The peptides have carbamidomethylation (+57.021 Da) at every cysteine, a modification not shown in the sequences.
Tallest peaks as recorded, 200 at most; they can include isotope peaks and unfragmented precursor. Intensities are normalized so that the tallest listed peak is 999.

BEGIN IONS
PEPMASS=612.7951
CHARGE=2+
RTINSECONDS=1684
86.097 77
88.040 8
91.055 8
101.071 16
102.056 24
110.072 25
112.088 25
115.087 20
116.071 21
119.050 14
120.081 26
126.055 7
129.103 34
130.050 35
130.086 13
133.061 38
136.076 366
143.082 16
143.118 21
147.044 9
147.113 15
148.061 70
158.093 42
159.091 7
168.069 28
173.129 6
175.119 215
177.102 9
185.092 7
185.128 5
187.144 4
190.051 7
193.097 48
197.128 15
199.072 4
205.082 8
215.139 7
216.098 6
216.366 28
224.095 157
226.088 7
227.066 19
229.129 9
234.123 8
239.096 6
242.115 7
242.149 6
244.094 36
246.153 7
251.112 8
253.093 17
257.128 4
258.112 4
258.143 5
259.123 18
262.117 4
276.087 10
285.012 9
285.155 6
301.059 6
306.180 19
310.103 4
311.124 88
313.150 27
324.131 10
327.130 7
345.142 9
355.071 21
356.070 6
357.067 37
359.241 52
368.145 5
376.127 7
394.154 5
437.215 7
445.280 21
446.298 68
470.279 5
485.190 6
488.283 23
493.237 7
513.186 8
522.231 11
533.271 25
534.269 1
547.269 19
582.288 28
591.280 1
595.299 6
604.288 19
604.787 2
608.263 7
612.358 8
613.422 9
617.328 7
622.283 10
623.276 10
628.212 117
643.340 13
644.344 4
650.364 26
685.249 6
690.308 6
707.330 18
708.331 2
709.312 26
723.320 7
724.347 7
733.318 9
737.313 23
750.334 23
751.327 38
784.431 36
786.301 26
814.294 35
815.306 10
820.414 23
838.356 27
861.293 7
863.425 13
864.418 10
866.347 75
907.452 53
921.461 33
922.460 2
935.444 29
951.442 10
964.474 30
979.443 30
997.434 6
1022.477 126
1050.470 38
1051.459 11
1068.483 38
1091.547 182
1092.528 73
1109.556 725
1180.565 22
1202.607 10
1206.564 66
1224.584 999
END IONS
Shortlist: {"DQTLQEELAR + a sodium ion in place of a proton (+21.982 Da) (site open)": 0.90}
From protein: Alpha-actinin-3 (Actn3, O88990); Location: 628-637; Measured neutral mass: 1223.576 Da
Peak identities:
| m/z | ion |
|---|---|
| 1224.584 | prec |
| 1109.556 | y9 |
| 175.119 | y1 |
| 1091.547 | y9-H2O |
| 1022.477 | a9 |
| 86.097 | imm. L/I |
| 866.347 | b7 |
| 1092.528 | y9-NH3 |
| 359.241 | y3 |
| 158.093 | y1-NH3 |
| 1050.470 | b9 |
| 244.094 | b2 |
| 979.443 | b8 |
| 964.474 | y8-NH3 |
| 838.356 | a7 |
| 709.312 | a6 |
| 112.088 | imm. R-NH3 |
| 102.056 | imm. E |
| 737.313 | b6 |
| 488.283 | y4 |
| 750.334 | y6-NH3 |
| 227.066 | b2-NH3 |
| 604.288 | prec-NH3²⁺ |
| 101.071 | imm. Q |
| 863.425 | y7-NH3 |
| 622.283 | y5-NH3 |
| 951.442 | a8 |
| 229.129 | y2-NH3 |
| 345.142 | b3 |
| 88.040 | a1 |
| 327.130 | b3-H2O |
| 246.153 | y2 |
| 216.098 | a2 |
| 470.279 | y4-H2O |
| 604.787 | prec-NH3²⁺ iso1 |

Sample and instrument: The sample was prepared from Mus musculus. The sample: strain: C57BL/6; material: knee joint cartilage; health: osteoarthritis (anterior cruciate ligament transection). Digestion protease: trypsin. The peptides were measured on Q Exactive HF.